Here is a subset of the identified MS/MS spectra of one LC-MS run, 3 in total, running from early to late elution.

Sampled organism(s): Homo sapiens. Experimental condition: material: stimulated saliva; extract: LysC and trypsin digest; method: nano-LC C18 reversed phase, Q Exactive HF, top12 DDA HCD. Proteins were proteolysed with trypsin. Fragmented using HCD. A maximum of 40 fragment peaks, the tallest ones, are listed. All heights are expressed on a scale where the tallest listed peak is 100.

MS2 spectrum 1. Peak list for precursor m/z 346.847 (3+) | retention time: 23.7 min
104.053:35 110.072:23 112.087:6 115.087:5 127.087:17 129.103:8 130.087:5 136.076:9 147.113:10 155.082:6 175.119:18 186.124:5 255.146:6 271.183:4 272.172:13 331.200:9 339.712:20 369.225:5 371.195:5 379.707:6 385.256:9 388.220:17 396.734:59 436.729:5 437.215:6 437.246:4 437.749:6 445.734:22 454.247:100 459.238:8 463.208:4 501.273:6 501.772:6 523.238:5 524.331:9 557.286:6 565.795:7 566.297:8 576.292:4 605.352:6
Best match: MDNHRIPR (confident, 99%)
Molecular formula: C42H71N17O12S
Cleavages seen: 7 of 7
Protein: Peroxisomal acyl-coenzyme A oxidase 1 (ACOX1, Q15067)
Peaks accounted for: 104.05 imm M; 110.07 imm H; 112.09 imm R-NH3; 175.12 y1; 255.15 y2-NH3; 271.18 y4(2+); 272.17 y2; 331.20 y5-NH3(2+); 339.71 y5(2+); 385.26 y3; 388.22 y6-NH3(2+); 396.73 y6(2+); 445.73 y7-NH3(2+); 454.25 y7(2+); 523.24 internal-DNHR; 524.33 y4-NH3

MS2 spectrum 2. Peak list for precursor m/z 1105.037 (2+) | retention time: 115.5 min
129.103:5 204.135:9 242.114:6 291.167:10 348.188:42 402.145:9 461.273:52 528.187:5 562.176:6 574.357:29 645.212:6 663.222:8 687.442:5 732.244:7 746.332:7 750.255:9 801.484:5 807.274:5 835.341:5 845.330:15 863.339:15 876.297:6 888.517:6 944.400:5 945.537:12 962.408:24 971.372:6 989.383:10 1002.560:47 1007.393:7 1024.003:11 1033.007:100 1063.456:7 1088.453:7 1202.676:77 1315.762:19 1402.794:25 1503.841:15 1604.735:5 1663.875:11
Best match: GSPGSC(+57.02)C(+57.02)TSIVTGGSNIILGSGK (confident, 99%)
Molecular formula: C89H153N27O34S2
Cleavages seen: 17 of 22
Protein: Keratin, type II cytoskeletal 78 (KRT78, Q8N1N4)
Peaks accounted for: 129.10 y1-H2O; 204.14 y2; 242.11 b3; 291.17 y3; 348.19 y4; 402.15 internal-PGSC(+57.02); 461.27 y5; 528.19 b6-H2O; 562.18 internal-PGSC(+57.02)C(+57.02); 574.36 y6; 663.22 internal-PGSC(+57.02)C(+57.02)T; 687.44 y7; 801.48 y8; 807.27 b8; 876.30 b9-H2O; 888.52 y9; 945.54 y10; 989.38 b10-H2O; 1002.56 y11; 1007.39 b10; 1024.00 y21-H2O(2+); 1033.01 y21(2+); 1088.45 b11-H2O; 1202.68 y13; 1315.76 y14; 1402.79 y15; 1503.84 y16; 1663.88 y17

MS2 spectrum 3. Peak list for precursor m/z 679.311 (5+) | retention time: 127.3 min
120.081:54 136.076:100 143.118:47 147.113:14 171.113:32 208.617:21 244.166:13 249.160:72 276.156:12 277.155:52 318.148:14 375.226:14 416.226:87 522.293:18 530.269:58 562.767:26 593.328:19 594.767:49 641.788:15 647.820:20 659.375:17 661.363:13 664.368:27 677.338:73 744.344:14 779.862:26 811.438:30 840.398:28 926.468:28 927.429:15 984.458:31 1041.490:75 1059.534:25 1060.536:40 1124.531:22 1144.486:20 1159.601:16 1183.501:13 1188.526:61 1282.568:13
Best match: IYVDAVINHMC(+57.02)GNAVSAGTSSTC(+57.02)GSYFNPGSR (probable, 90%)
Molecular formula: C142H218N42O49S3
Cleavages seen: 11 of 31
Peaks accounted for: 120.08 imm F; 136.08 imm Y; 143.12 internal-AV-CO; 171.11 internal-AV; 208.62 y4(2+); 249.16 a2; 277.16 b2; 416.23 y4; 530.27 y5; 661.36 b6; 677.34 y6; 744.34 b13(2+); 779.86 b14(2+); 840.40 y7; 927.43 y8; 984.46 y9; 1144.49 y10